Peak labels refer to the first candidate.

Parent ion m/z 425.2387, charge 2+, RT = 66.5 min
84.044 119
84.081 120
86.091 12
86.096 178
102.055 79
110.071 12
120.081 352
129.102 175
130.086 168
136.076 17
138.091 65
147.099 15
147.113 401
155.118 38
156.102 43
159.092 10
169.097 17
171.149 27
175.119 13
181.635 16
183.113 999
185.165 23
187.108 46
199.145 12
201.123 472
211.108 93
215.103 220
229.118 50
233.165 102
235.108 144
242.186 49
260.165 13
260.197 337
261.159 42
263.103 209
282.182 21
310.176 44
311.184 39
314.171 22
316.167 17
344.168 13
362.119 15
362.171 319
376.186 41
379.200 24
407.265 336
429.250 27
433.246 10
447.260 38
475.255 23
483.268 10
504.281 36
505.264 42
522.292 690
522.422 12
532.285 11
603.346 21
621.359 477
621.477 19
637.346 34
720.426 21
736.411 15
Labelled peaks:
147.113,y1
260.197,y2
407.265,y3
522.292,y4
621.359,y5
311.184,y5++
720.426,y6
229.118,b2
129.102,y1-H2O
130.086,y1-NH3
242.186,y2-H2O
504.281,y4-H2O
505.264,y4-NH3
603.346,y5-H2O
211.108,b2-H2O
310.176,b3-H2O
102.055,a1
201.123,a2
171.149,internal VV-CO
187.108,internal VD-CO
199.145,internal VV
215.103,internal VD
233.165,internal FL-CO
235.108,internal DF-CO
261.159,internal FL
263.103,internal DF
314.171,internal VVD
362.171,internal VDF
376.186,internal DFL
475.255,internal VDFL
84.044,Imm-E-H2O
84.081,Imm-K-NH3
86.096,Imm-L/I
120.081,Imm-F
Shortlist:
  EVVDFLK [firm, 99%]
PTMs: none | Chemical formula: C40H64N8O12 | Calculated mass: 848.4644 Da | Precursor mass error: -1.8 ppm | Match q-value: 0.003 | Precursor neutral mass: 848.463 Da | Residues whose order the peaks leave open: none

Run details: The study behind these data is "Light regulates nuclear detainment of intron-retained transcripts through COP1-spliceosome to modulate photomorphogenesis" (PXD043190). The sample analysed here came from Arabidopsis thaliana. Experimental condition: genotype: DCS2 overexpression (YFP tag); treatment: immunoprecipitation bait DCS2 (YFP tag). Proteolytic enzyme: trypsin. The instrument was Orbitrap Fusion, and the fragmentation method was HCD.